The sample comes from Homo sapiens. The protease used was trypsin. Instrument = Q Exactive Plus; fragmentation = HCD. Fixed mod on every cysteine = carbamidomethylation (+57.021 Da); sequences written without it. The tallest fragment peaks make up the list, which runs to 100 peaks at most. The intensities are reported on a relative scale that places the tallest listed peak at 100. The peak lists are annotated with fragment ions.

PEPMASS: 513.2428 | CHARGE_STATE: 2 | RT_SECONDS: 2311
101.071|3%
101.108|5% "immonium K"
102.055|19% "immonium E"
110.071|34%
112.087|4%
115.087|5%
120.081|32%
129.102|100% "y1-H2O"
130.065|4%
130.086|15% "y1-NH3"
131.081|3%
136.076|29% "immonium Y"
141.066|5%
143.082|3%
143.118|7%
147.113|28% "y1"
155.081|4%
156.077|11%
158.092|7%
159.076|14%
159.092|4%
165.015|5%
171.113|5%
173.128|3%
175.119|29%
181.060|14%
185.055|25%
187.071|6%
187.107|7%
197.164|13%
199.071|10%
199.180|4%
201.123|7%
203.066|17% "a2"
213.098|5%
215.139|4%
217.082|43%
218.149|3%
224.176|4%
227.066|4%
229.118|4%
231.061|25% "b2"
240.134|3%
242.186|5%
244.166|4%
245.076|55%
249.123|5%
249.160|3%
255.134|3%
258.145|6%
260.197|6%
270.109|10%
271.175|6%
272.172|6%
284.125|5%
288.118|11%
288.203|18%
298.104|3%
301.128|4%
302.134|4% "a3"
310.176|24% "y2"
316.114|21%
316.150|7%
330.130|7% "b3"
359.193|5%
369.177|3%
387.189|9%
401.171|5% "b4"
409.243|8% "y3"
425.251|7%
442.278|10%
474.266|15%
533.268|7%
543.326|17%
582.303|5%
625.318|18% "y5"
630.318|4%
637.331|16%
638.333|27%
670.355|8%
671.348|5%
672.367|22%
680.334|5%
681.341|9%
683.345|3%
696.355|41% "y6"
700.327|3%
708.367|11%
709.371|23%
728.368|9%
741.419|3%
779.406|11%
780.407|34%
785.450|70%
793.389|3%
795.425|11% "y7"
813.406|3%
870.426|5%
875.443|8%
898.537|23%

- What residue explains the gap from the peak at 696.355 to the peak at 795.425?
  For a gap of 99.070, the match is valine (V), with residue mass 99.068.

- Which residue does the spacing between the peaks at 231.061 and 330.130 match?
  With a residue mass of 99.068, valine (V) matches the gap of 99.069.

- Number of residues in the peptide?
  The peptide has 9 residues.

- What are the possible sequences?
    DDVASEVYK [99%]

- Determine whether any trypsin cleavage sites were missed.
  Zero missed sites.